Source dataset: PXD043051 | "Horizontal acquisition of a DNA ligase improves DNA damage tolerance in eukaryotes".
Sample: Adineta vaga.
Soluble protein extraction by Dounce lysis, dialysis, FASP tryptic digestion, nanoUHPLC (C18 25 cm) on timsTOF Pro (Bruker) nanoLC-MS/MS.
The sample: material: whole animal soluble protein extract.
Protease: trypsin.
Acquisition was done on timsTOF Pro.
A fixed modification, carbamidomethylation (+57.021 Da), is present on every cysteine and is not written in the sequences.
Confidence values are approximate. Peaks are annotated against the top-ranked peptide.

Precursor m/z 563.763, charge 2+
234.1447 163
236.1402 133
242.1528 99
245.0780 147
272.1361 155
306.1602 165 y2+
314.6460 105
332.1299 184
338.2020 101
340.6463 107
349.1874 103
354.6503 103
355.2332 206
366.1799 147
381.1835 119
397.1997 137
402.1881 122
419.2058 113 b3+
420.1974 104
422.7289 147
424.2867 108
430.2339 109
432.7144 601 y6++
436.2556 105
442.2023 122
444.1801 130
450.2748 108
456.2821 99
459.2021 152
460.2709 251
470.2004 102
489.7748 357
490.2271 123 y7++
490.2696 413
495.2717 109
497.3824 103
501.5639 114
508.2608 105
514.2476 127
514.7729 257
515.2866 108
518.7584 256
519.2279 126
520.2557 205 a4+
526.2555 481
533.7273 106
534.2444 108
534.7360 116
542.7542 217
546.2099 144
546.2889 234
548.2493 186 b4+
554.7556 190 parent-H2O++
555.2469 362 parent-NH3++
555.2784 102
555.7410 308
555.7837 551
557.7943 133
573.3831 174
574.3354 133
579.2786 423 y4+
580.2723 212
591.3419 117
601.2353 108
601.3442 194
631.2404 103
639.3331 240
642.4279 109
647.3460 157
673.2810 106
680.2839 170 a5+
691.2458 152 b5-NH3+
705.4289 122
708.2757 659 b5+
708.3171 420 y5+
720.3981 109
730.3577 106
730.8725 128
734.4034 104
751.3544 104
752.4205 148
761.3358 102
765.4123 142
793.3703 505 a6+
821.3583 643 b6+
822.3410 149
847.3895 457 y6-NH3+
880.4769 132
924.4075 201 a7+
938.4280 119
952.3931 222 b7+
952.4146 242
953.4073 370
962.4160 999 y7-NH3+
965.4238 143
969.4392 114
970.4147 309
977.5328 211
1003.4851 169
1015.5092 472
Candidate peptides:
1. FDRECLMR [99%]
Modifications: only the fixed ones
Elemental formula: C46H75N15O14S2
Theoretical neutral mass: 1125.5059 Da
Explained intensity: 34%
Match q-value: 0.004
Precursor neutral mass: 1125.511 Da